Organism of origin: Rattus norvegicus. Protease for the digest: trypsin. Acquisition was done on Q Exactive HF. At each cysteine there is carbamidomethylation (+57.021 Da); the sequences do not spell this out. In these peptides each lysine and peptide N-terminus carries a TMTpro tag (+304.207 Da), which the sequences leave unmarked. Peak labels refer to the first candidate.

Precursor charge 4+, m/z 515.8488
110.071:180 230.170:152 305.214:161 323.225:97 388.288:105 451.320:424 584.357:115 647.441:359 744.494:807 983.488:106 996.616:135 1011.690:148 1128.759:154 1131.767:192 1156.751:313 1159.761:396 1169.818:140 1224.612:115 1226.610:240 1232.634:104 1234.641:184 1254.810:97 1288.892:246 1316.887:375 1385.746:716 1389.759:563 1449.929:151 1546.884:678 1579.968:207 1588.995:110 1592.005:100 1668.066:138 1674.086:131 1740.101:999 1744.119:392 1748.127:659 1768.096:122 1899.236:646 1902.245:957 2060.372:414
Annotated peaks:
y1 +K 451.320
y3 +PV 647.441
y4 +P 744.494
b2 +KK 1169.818
b3 +F 1316.887
a3 1288.892
precursor 2060.372
intact tag 305.214
Leading candidate: KKFPPVK
ID confidence: almost certain
Modifications: only the fixed ones; Calculated mass: 2059.3664 Da; Matched intensity: 24%; Bond coverage: 4 of 6; Neutral mass: 2059.366 Da; Order not fixed by the main ion series: K1-K2, P5-V6